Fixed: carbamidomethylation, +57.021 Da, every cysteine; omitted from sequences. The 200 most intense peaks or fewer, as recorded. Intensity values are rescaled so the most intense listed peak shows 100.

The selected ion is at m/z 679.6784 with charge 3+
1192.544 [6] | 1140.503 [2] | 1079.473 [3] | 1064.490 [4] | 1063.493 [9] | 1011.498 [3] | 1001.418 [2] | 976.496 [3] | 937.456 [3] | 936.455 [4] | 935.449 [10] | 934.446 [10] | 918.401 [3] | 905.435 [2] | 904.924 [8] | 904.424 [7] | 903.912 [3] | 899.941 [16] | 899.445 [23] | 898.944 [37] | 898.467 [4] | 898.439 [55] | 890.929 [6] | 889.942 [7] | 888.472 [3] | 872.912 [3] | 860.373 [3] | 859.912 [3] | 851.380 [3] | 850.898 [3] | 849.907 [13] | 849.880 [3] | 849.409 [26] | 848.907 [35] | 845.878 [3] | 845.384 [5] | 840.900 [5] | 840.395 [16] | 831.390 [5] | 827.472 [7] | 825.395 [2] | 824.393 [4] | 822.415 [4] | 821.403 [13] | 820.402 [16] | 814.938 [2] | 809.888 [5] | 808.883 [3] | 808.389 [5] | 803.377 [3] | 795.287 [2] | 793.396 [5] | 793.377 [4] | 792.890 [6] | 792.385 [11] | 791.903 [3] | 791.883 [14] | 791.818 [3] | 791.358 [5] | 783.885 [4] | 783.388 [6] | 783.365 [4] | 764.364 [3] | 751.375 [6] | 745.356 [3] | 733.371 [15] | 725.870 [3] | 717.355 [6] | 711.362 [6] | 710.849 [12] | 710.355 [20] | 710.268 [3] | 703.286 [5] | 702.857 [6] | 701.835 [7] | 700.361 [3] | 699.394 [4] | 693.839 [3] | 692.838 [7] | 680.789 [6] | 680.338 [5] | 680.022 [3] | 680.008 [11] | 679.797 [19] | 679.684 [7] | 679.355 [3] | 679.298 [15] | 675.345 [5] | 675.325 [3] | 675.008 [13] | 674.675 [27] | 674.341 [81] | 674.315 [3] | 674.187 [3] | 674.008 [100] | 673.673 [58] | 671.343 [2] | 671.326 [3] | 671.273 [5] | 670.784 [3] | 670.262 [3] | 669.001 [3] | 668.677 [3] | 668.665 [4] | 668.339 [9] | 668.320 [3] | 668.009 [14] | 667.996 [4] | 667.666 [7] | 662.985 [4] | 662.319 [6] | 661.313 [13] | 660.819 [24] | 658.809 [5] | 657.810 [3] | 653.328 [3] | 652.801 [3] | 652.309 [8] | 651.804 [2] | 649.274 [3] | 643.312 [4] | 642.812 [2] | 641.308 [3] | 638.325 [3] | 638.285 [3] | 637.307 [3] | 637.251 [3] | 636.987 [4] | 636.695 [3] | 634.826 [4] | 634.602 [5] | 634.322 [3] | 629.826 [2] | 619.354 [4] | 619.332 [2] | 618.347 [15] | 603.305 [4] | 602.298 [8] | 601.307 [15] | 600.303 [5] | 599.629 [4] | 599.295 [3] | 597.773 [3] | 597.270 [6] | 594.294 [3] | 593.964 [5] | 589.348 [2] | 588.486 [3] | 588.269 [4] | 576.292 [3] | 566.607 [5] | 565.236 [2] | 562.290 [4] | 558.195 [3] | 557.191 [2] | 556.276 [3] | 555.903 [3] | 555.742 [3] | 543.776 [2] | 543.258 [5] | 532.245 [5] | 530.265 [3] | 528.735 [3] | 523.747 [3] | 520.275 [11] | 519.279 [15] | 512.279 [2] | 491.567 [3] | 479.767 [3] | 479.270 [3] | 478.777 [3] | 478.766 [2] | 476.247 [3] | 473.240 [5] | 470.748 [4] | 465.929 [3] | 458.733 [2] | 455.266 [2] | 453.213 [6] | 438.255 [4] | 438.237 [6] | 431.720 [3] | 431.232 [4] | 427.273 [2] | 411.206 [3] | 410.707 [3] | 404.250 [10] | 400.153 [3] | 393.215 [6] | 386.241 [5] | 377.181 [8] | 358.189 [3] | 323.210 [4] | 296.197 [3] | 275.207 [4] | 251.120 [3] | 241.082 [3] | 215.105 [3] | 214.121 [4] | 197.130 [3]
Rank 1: QVVQYVKEENSDVDEKK
Estimated confidence: near certain
Modifications: none | Chemical formula: C87H141N23O33 | Share of listed intensity explained: 41% | Cleavages seen: 12 of 16 | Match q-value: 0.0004 | Residues the ladder does not order: V2-Q4, Y5-V6
Peaks accounted for:
215.105: int DV
275.207: y_2
358.189: y_6-H2O 2+
386.241: y_3-H2O
404.250: y_3
410.707: y_7 2+
438.237: b_4-NH3
455.266: b_4
478.766: b_8-H2O 2+
479.270: b_8-H2O 2+ M+1
519.279: y_4
520.275: int YVKE
532.245: y_9 2+
543.776: b_9-NH3 2+
601.307: b_5-NH3
618.347: y_5
619.354: y_5 M+1
636.987: y_16 3+
651.804: y_11-H2O 2+
652.309: y_11-NH3 2+
660.819: y_11 2+
673.673: p-H2O 3+
674.008: p-NH3 3+
674.341: p-NH3 3+ M+1
674.675: p-NH3 3+ M+2
675.008: p-NH3 3+ M+3
699.394: b_6-H2O
700.361: b_6-NH3
701.835: b_12-NH3 2+
733.371: y_6
783.365: y_13-NH3 2+
791.883: y_13 2+
792.385: y_13 2+ M+1
792.890: y_13 2+ M+2
793.396: y_13 2+ M+3
803.377: y_7-NH3
808.389: b_14-H2O 2+
820.402: y_7
821.403: y_7 M+1
827.472: b_7-H2O
872.912: b_15-H2O 2+
934.446: y_8
935.449: y_8 M+1
936.455: y_8 M+2
937.456: y_8 M+3
1063.493: y_9
1064.490: y_9 M+1
1192.544: y_10

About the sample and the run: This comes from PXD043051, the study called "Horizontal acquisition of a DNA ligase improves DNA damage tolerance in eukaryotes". The biological source of the sample is Adineta vaga. Sample conditions: material: whole animal soluble protein extract. Digestion: trypsin. Acquired on timsTOF Pro.